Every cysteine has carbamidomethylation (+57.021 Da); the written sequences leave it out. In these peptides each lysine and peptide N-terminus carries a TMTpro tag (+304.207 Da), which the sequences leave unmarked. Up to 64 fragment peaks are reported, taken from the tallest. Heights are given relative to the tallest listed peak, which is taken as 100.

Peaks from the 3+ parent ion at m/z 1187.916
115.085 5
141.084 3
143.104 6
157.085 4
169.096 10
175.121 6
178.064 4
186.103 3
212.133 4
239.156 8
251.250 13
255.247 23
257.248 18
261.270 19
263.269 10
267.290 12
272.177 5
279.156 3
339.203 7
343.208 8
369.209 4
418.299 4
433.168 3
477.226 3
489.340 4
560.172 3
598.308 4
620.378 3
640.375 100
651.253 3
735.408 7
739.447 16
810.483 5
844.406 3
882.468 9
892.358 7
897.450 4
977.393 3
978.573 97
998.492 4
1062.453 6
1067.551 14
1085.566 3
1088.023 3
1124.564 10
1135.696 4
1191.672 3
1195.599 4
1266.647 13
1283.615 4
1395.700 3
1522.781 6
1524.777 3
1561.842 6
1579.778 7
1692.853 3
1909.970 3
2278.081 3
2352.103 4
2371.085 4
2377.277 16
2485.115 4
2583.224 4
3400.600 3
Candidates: {"LAMDFGGAGAAQQGLTDSCQSGGVPAAVPSLAPR": "strong"}
Modifications: only the fixed ones | Elemental formula: C145[13C]7H246N42[15N]2O50S2 | Theoretical neutral mass: 3560.7676 Da | Share of listed intensity explained: 61% | Bond coverage: 22 of 33 | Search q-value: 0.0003 | Organism: Cricetulus griseus | Residues the ladder does not order: T16-S21, P25-A26, P29-L31
Assignments: {"175.121": "y(1)", "272.177": "y(2)", "343.208": "y(3)", "640.375": "y(6)", "739.447": "y(7)", "810.483": "y(8)", "978.573": "y(10)", "1191.672": "y(13)", "1283.615": "y(27)++", "418.299": "b(1)", "489.340": "b(2)", "620.378": "b(3)", "735.408": "b(4)", "882.468": "b(5)", "1067.551": "b(8)", "1124.564": "b(9)", "1195.599": "b(10)", "1266.647": "b(11)", "1522.781": "b(13)", "1579.778": "b(14)", "1692.853": "b(15)", "2371.085": "b(21)", "2485.115": "b(23)", "2278.081": "y(23)-H2O", "169.096": "int(PA)", "339.203": "int(VPAA)"}

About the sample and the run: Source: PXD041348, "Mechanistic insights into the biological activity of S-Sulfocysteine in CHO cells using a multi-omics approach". The sample material stems from Cricetulus griseus. Experimental condition: run type: fraction series; strain: CHO-K1 GS; material: cells; extract: tryptic peptides, high pH reversed-phase fraction; fraction: fraction 3. Peptides were produced with trypsin as the protease. MS instrument: timsTOF Pro.